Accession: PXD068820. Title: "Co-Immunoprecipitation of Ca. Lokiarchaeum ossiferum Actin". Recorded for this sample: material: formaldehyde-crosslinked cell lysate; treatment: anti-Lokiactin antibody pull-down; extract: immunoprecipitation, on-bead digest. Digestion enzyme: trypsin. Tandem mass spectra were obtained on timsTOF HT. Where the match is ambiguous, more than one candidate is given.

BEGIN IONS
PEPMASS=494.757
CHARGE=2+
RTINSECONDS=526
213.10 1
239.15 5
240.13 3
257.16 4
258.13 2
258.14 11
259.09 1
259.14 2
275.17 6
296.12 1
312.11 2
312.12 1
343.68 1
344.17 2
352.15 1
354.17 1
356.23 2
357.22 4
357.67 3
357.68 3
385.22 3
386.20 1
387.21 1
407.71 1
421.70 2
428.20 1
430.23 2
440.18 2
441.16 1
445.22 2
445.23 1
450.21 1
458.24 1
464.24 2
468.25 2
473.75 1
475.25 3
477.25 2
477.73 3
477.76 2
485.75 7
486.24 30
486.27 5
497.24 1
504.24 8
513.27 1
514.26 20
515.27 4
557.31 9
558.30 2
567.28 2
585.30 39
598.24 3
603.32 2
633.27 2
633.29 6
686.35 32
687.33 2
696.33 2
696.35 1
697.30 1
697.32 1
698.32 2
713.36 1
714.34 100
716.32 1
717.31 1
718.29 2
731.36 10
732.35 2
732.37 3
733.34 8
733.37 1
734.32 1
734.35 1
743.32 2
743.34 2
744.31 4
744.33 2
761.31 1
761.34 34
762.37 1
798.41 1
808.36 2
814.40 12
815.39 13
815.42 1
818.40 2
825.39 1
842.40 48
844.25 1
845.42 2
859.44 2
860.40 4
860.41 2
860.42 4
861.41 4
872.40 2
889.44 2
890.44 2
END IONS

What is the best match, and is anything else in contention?
- VREEAEQK	0.99

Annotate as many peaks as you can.
y2: 275.17
y4: 475.25
y6: 733.34
y7: 889.44
y7++: 445.22
b3: 385.22
b4: 514.26
b5: 585.30
b6: 714.34
b6++: 357.67
b7: 842.40
b7++: 421.70
y2-H2O: 257.16
y2-NH3: 258.14
y3-H2O: 386.20
y7-NH3: 872.40
b2-NH3: 239.15
b5-H2O: 567.28
b6-H2O: 696.33
b6-NH3: 697.32
a3: 357.22
a5: 557.31
a6: 686.35
a7: 814.40
prec-H2O++: 485.75
prec-NH3++: 486.24
y7 13C: 890.44

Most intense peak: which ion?
The identity of the m/z 714.34 peak is b6: the first 6 residues (VREEAE), charge 1+.

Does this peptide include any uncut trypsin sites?
No cut occurred after R2, so the count is 1.

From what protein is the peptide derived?
ubiquitinyl hydrolase 1 (NEF87_002850, A0ABY6HT25), residues 569 to 576.

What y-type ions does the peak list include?
y2, y4, y6 and y7.